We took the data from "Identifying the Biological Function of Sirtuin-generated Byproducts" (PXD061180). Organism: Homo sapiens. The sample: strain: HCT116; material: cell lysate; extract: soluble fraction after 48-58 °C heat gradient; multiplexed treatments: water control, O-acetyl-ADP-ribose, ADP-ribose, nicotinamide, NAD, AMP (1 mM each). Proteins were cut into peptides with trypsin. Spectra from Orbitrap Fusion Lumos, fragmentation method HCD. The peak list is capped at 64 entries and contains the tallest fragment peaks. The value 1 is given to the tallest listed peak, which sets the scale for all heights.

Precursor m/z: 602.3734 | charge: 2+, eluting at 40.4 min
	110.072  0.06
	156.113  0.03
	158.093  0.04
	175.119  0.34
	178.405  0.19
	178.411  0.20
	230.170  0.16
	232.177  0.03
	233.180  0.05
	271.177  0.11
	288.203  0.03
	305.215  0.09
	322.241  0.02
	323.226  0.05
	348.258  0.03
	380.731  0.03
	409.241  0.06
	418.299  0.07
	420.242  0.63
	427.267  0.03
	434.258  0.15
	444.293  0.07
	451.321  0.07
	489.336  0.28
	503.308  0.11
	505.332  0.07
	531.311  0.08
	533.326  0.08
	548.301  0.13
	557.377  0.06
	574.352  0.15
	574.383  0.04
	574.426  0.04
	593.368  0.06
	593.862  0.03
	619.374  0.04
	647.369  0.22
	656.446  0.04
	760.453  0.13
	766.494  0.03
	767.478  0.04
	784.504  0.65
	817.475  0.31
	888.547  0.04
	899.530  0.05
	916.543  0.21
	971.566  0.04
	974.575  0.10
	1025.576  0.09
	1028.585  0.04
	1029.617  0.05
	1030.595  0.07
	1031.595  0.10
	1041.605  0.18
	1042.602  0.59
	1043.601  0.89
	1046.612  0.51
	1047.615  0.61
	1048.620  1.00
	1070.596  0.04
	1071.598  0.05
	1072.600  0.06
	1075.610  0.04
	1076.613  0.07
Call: [+304.2071]-DQVLGVLR
Match probability: 99%
PTMs: a TMTpro tag on the N-terminus; Elemental formula: C47[13C]7H95N13[15N]2O15; Matched intensity: 33%; Bond coverage: 7 of 7; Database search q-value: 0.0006; Organism: Homo sapiens
Fragment ions:
158.093 → y1-NH3
175.119 → y1
271.177 → y2-NH3
288.203 → y2
305.215 → whole tag
420.242 → b1
427.267 → y4-NH3
444.293 → y4
548.301 → b2
557.377 → y5
593.368 → parent-H2O(2+)
593.862 → parent-NH3(2+)
619.374 → a3
647.369 → b3
656.446 → y6
760.453 → b4
767.478 → y7-NH3
784.504 → y7
817.475 → b5
888.547 → a6
916.543 → b6